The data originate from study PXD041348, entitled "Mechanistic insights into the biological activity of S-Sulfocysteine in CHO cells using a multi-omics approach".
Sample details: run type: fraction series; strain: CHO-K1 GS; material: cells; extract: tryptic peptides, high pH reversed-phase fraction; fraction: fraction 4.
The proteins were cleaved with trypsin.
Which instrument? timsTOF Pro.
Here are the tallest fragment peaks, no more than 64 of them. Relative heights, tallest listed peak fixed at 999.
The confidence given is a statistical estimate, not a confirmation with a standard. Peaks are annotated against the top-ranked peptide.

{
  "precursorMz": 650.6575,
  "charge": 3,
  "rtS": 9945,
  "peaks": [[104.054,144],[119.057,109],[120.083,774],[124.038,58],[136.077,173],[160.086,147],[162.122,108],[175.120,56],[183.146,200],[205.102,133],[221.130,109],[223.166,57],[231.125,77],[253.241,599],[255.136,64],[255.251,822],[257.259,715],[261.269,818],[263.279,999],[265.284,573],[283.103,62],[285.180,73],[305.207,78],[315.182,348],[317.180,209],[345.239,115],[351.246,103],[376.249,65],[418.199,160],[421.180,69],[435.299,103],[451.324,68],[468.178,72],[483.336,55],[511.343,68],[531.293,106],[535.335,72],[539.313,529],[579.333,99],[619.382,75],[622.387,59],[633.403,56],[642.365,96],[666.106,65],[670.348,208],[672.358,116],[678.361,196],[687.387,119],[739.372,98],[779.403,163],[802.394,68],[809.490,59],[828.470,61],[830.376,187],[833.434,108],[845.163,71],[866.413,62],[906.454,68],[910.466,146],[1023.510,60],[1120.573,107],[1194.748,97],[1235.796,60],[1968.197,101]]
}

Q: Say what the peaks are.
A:
175.120 → y(1) +R
418.199 → y(4) +EGG
531.293 → y(5) +I
678.361 → y(6) +F
779.403 → y(7) +T
1023.510 → y(9) +LM
1120.573 → y(10) +P
376.249 → b(1) +[TMTpro]-A
539.313 → b(2) +Y
670.348 → b(3) +M
830.376 → b(4) +C[Carbamidomethyl]
642.365 → a(3)
104.054 → immonium M
120.083 → immonium F
136.077 → immonium Y

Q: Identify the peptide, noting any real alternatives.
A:
  [TMTpro]-AYMC[Carbamidomethyl]PLMTFIEGGR	very strong